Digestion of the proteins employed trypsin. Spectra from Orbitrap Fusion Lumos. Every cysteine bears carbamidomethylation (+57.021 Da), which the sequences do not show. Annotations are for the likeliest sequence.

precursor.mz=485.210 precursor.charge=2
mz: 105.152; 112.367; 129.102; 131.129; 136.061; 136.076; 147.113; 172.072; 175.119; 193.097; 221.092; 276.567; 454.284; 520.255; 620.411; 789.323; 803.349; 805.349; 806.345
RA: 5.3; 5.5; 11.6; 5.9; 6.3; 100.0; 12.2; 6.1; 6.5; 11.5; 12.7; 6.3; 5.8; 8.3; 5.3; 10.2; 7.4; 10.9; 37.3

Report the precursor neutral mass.
Applying (m/z − 1.00728) × 2 yields 968.405 Da.

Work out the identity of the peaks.
129.102 y1-H2O, 136.076 Imm-Y, 147.113 y1, 172.072 int GN, 193.097 a2, 221.092 b2, 520.255 y4, 789.323 y7-NH3, 806.345 y7

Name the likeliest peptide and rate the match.
YGNDNCVK
Confidence: confident